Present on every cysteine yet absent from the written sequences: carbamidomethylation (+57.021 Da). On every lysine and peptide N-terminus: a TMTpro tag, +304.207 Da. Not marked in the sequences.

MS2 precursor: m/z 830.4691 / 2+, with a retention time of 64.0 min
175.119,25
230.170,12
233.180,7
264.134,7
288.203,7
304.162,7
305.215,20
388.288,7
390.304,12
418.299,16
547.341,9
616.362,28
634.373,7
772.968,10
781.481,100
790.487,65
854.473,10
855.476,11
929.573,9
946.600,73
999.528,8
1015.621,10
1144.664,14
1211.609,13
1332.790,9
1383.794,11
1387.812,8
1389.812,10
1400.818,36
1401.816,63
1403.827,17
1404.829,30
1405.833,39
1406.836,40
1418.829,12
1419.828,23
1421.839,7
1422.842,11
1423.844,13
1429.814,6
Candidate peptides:
1. IES[Phospho]PKLER 99%
Modified residues: phosphorylation on S3
Elemental formula: C58[13C]14H125N14[15N]4O23P
Monoisotopic mass: 1658.9254 Da
Precursor mass error: -1.0 ppm
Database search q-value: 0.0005
Source protein: Heat shock protein 105 kDa (HSPH1, Q92598)
Taxon: Homo sapiens
Stretches of unproven order: P4-L6
Fragment matches: {"781.481": "parent-H3PO4++", "946.600": "y5", "616.362": "b3-H3PO4", "175.119": "y1", "305.215": "whole tag", "418.299": "b1", "1144.664": "y7-H3PO4", "390.304": "a1", "1015.621": "y6-H3PO4", "929.573": "y5-NH3", "547.341": "b2", "304.162": "y2"}

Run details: The biological material was derived from Homo sapiens. Experimental condition: material: cortical organoids. Digestion protease: trypsin. Recorded with HCD fragmentation (instrument: Orbitrap Fusion Lumos).